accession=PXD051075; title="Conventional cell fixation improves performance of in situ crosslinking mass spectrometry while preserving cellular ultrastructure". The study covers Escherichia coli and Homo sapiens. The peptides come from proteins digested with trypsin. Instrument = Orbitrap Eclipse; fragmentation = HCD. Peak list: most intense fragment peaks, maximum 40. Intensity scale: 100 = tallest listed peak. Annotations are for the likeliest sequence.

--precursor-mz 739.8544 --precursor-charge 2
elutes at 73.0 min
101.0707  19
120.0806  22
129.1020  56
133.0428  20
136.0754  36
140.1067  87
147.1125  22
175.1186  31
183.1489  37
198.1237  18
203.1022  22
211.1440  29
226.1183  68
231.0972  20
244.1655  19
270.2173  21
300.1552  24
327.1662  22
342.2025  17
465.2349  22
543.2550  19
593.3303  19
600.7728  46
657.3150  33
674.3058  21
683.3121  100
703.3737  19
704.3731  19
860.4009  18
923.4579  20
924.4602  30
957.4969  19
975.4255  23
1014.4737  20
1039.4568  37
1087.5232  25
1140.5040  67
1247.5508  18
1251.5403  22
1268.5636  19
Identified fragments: 465.2349 -> y3; 593.3303 -> y4; 1039.4568 -> y8; 1140.5040 -> y9; 1268.5636 -> y10; 683.3121 -> y11++; 211.1440 -> b2; 1014.4737 -> b9; 657.3150 -> b11++; 1251.5403 -> y10-NH3; 674.3058 -> y11-H2O++; 183.1489 -> a2; 327.1662 -> internal PQT; 101.0707 -> immonium Q; 120.0806 -> immonium F
First choice: LPQTSDDEKK[Propionyl]DF (confidence 0.85)
Modifications: propionylation on K10; Chemical formula: C64H99N15O25; Calculated monoisotopic mass: 1477.6937 Da; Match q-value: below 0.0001; Species: Homo sapiens; Observed mass: 1477.694 Da